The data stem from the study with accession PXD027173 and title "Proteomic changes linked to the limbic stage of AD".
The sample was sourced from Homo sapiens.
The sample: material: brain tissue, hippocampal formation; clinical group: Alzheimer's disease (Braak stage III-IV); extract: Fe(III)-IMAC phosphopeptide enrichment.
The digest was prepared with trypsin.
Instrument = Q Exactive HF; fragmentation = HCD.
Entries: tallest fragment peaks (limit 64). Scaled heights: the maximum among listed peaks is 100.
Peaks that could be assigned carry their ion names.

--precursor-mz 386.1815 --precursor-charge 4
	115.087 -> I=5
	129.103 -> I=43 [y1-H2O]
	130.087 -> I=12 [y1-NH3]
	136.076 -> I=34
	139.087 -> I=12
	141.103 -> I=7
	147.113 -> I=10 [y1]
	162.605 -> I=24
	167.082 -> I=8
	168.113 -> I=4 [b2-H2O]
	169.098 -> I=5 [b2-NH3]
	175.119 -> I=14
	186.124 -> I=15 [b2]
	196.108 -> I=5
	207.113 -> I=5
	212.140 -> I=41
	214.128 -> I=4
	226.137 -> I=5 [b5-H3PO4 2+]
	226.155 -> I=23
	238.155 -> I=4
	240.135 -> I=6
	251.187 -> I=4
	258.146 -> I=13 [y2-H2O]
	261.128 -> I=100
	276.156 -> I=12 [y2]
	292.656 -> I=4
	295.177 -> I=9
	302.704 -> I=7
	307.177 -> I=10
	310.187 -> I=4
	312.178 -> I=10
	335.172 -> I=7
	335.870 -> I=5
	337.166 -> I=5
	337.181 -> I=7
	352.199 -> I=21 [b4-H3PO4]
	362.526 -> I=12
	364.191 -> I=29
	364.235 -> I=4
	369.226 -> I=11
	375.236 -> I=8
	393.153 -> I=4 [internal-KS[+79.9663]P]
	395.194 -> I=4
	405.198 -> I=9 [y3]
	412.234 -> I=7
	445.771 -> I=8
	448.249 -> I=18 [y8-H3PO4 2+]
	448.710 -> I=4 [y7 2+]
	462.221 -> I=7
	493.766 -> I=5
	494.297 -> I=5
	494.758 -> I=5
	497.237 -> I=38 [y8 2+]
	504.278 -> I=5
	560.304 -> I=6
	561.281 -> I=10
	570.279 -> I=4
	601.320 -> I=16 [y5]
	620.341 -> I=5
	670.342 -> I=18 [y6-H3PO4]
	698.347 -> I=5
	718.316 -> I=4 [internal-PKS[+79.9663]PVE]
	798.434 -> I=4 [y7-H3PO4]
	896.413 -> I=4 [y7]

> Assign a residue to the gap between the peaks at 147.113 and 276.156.
Observed 129.043, residue mass 129.043, matched to glutamate (E).

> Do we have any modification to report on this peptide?
Yes (phosphorylation on S3 and phosphorylation on S8).

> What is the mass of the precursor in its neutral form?
1540.697 Da, where the mass equals 4 times (m/z − 1.00728).

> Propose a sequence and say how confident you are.
GKS[+79.9663]PVPKS[+79.9663]PVEEK (confidence 0.99)

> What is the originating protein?
Neurofilament medium polypeptide (NEFM, P07197), residues 626 to 638.

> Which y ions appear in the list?
y1, y2, y3, y5, y7 and y8.

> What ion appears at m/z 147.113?
m/z 147.113 is identified as y1, representing the last residue (K), charge 1+.

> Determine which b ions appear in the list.
b2.